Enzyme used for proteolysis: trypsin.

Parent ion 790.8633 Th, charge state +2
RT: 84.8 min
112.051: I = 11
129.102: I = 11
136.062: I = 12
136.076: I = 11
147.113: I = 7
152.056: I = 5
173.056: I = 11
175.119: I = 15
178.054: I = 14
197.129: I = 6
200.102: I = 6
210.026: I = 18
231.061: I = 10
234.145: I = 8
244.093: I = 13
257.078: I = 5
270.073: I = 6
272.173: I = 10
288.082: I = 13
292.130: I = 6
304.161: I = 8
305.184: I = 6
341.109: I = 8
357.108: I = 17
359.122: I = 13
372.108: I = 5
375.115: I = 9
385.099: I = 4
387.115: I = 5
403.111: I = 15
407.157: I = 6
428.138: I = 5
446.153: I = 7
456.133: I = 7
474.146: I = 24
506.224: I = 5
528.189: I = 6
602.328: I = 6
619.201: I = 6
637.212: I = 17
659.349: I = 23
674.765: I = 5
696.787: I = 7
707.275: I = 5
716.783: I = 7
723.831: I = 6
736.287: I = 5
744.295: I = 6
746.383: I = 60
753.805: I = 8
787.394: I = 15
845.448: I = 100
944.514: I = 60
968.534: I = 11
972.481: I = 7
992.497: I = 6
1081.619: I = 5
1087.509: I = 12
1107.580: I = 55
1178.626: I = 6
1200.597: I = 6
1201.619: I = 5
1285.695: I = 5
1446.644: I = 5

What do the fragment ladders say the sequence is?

Neutral precursor mass: 1579.712 Da, from m/z 790.8633 at charge 2+.

y ladder as read from the C-terminus, with water plus a proton (19.018) as the base:
y1 175.119: +156.101 = R
y2 304.161: +129.042 = E
y 602.328: +298.167 = an unread stretch
y 659.349: +57.021 = G
y 746.383: +87.034 = S
y 845.448: +99.065 = V
y 944.514: +99.066 = V
y 1107.580: +163.066 = Y
y 1178.626: +71.046 = A
Remaining mass between the last y ion and MH+: 402.09 = an unread stretch

b ladder, read from the N-terminal end, beginning with a proton (1.007):
b2 231.061: +230.054 = a gap consistent with D + D
b4 403.111: +172.050 = possibly D + G
b5 474.146: +71.035 = A
b6 637.212: +163.066 = Y
b7 736.287: +99.075 = V

So far the sequence reads [230.054 Da][172.050 Da]AYVVSG[298.167 Da]ER, with masses in place of the unread parts.

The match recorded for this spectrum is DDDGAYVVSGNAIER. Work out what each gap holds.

Gap 230.054 -> DD (230.054)
Gap 172.050 -> DG (172.048)
Gap 298.167 -> NAI (298.164)
Peptide mass: 1579.711 Da (calculated).

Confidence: probable
Peak annotations:
- imm. Y, 136.076
- int(DG), 173.056
- y1, 175.119
- b2, 231.061
- int(DGA), 244.093
- int(DDG), 288.082
- int(GAY), 292.130
- y2, 304.161
- int(DDGA), 359.122
- a4, 375.115
- b4-18, 385.099
- b4, 403.111
- int(DGAY), 407.157
- a5, 446.153
- b5-18, 456.133
- b5, 474.146
- y5, 602.328
- b6-18, 619.201
- b6, 637.212
- y6, 659.349
- b7, 736.287
- y7, 746.383
- y8, 845.448
- y9, 944.514
- y10, 1107.580
- y11, 1178.626